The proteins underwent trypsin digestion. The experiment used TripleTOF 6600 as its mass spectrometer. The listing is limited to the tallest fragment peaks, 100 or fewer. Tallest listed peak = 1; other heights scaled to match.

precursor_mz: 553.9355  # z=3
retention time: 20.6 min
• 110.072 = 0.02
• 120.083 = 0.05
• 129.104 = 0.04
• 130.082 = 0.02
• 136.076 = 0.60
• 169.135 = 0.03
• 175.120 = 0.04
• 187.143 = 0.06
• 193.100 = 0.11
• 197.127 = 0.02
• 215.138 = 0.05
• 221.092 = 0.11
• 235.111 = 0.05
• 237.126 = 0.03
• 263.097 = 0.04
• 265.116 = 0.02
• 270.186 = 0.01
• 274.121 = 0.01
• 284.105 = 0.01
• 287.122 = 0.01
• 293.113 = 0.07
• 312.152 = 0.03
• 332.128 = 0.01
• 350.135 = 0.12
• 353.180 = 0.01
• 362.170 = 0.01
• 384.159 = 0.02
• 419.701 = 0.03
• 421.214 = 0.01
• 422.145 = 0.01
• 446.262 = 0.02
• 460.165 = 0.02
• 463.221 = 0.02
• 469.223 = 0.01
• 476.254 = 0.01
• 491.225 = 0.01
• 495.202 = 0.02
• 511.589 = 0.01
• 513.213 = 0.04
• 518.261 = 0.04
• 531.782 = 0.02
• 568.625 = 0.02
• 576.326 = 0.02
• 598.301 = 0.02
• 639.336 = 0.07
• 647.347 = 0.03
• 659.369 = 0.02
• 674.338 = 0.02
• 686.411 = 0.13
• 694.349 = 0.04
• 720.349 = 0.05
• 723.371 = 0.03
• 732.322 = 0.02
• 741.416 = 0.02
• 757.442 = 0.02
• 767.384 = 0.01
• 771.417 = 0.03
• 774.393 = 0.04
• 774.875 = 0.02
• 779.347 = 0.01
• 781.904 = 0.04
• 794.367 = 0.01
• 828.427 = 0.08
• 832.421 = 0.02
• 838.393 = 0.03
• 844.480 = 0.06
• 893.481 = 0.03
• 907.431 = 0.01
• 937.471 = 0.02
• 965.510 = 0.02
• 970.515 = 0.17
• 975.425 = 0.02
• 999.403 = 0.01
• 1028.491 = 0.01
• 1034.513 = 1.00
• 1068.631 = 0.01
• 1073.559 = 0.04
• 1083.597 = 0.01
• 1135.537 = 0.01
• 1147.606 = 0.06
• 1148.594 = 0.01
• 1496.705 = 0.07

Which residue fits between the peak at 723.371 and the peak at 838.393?
The two peaks differ by 115.022; this matches aspartate (D), residue mass 115.027.

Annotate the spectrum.
Y immonium: 136.08
PV-CO internal: 169.14
y1: 175.12
a2: 193.10
PV internal: 197.13
b2: 221.09
LC[+57.0215] internal: 274.12
YE internal: 293.11
GYE internal: 350.14
b3: 384.16
y6²⁺: 419.70
GYEI internal: 463.22
y4: 576.33
y5-CH4SO: 659.37
y11²⁺: 720.35
y5: 723.37
y6-CH4SO: 774.39
y6: 838.39
y7: 937.47
y8-CH4SO: 970.52
y8: 1034.51
y9-CH4SO: 1083.60
y9: 1147.61
y12: 1496.71

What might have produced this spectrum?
{"YGYEIPVDM[+15.9949]LC[+57.0215]KR": 0.99}